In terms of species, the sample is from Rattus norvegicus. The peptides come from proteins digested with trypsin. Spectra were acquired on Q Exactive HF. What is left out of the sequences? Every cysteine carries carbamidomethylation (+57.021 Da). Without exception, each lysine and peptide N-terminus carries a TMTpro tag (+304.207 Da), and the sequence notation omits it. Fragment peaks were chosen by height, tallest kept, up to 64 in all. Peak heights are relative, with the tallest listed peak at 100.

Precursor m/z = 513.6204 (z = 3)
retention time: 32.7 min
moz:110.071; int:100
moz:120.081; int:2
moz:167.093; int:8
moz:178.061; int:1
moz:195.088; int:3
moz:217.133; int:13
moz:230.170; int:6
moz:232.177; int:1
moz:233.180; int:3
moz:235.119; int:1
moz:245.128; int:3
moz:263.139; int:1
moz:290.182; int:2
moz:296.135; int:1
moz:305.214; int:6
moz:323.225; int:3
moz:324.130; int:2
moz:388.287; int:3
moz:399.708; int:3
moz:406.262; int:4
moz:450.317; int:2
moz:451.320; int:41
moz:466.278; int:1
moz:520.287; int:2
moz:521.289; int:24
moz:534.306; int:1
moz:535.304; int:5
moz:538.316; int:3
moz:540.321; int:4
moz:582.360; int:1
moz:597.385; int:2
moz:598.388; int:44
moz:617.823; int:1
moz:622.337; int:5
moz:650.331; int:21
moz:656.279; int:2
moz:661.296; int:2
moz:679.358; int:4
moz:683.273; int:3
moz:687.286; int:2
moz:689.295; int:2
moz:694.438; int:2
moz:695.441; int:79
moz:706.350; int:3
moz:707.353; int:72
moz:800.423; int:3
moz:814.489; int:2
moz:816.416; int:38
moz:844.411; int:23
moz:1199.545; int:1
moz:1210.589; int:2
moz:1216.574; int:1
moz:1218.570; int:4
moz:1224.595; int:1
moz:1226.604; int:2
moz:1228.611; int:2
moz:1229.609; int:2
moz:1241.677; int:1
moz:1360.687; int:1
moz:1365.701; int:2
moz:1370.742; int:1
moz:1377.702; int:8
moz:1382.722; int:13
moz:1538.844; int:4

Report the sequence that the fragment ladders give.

A precursor at m/z 513.6204 with charge 3+ means a neutral mass of 1537.839 Da.

y ladder from the C-terminus, baseline water + proton = 19.018:
y1 451.320: +432.302 = K(+304.21)
y2 598.388: +147.068 = F
y3 695.441: +97.053 = P
From: last y ion; to: whole peptide (MH+); difference: 843.41 = unidentified residues

b ions in order from the N-terminus, measured from a proton (1.007):
b1 406.262: +405.255 = T with the terminal +304.21
b2 521.289: +115.027 = D
b3 650.331: +129.042 = E
b4 707.353: +57.022 = G
b5 844.411: +137.058 = H
Step from the final b ion to the whole peptide (MH+ - H2O): 676.43 = unidentified residues

Result: TDEGHPFK, 1537.839 Da (calculated).

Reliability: 0.95
Explained peaks:
Imm-H 110.071
y3 695.441
b4 707.353
y2 598.388
y1 451.320
a5 816.416
b2 521.289
b5 844.411
b3 650.331
PF-28 internal 217.133
GH-28 internal 167.093
cleaved tag 305.214
a3 622.337
a4 679.358
prec 1538.844
b1 406.262
GH internal 195.088
PF internal 245.128
y4-18 814.489
EGH internal 324.130
Imm-F 120.081
HP internal 235.119